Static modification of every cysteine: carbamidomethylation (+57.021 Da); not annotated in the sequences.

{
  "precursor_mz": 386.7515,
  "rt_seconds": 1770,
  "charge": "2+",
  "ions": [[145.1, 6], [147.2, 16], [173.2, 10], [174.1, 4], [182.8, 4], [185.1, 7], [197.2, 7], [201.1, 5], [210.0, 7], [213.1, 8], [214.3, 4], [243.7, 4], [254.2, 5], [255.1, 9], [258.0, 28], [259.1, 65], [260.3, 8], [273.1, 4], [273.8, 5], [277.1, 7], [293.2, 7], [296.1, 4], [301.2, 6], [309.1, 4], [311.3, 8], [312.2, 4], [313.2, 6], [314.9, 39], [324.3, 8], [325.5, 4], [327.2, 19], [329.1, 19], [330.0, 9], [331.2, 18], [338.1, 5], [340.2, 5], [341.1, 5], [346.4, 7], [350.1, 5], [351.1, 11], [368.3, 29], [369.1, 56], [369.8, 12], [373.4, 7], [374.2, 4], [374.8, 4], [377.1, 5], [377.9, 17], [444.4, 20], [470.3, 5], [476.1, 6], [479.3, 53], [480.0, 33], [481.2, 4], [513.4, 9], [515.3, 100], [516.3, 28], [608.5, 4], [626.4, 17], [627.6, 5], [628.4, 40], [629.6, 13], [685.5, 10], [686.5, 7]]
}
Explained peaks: 147.2 [y(1)], 260.3 [y(2)], 373.4 [y(3)], 444.4 [y(4)], 515.3 [y(5)], 628.4 [y(6)], 314.9 [y(6)^2], 685.5 [y(7)], 145.1 [b(2)], 258.0 [b(3)], 329.1 [b(4)], 513.4 [b(6)], 626.4 [b(7)], 311.3 [b(4)-H2O], 608.5 [b(7)-H2O], 377.9 [parent-H2O^2], 516.3 [y(5) 13C], 629.6 [y(6) 13C]
Match: SGLAALIK
Confidence: 99%
Mods: none
Monoisotopic mass: 771.4854 Da
Mass error: +3.9 ppm
Organism: Trypanosoma brucei

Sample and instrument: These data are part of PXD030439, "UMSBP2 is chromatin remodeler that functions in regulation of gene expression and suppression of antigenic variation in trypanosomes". Source organism: Trypanosoma brucei. Protease: trypsin. Which instrument and fragmentation? LTQ Orbitrap and CID. MS2 resolution: low (0.5 m/z tolerance).